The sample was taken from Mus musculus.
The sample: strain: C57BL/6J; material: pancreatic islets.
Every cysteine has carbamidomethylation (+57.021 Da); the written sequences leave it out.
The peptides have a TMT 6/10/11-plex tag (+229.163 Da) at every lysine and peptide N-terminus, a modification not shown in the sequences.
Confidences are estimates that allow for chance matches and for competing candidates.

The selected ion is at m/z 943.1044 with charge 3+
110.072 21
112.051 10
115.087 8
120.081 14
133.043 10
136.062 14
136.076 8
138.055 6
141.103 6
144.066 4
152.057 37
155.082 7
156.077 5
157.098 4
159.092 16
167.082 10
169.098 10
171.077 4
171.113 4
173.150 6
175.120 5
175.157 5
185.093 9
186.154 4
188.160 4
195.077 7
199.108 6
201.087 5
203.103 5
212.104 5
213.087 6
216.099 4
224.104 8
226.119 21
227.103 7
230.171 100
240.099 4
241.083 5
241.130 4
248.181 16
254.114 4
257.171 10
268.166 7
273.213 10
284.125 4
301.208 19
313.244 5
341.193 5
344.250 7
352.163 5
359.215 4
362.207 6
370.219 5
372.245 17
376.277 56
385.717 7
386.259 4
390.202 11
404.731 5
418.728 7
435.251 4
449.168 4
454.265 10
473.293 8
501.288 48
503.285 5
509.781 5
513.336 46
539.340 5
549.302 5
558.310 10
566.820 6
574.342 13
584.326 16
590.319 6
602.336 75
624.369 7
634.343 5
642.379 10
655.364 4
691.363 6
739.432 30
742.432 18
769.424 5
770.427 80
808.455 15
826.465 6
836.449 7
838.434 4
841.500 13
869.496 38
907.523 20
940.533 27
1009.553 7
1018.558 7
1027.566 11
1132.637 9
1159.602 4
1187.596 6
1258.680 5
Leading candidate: AAETPAVASCWS(+79.97)GPQVS(+79.97)PEHK (98%)
Modified residues: phosphorylation on S12 and phosphorylation on S17 | Molecular formula: C111[13C]8H187N29[15N]2O42P2S | Precursor error: +2.1 ppm | Matched intensity: 69% | Backbone bonds with an ion: 13 of 20 | Protein: Serine/arginine repetitive matrix protein 2 (Srrm2, Q8BTI8) | Protein positions: 1253-1273 | Measured neutral mass: 2826.291 Da
Marked peaks: 110.072 imm. H; 133.043 imm. C(cam); 141.103 internal PA-28; 155.082 internal GP; 159.092 imm. W; 169.098 internal PA; 171.113 internal AV; 199.108 internal TP; 201.087 internal AE; 226.119 internal PQ; 227.103 internal PE; 230.171 tag ion; 257.171 y2(2+); 268.166 internal PAV; 273.213 a1; 301.208 b1; 344.250 a2; 370.219 y4(2+); 372.245 b2; 376.277 y1; 404.731 y5-98(2+); 454.265 y6-98(2+); 473.293 a3; 501.288 b3; 513.336 y2; 566.820 y8-98(2+); 574.342 a4; 584.326 b4-18; 602.336 b4; 624.369 y3-18; 642.379 y3; 739.432 y4; 742.432 a6; 770.427 b6; 808.455 y5-98; 841.500 a7; 869.496 b7; 907.523 y6-98; 940.533 b8; 1009.553 b9-18; 1027.566 b9; 1132.637 y8-98; 1159.602 a10; 1187.596 b10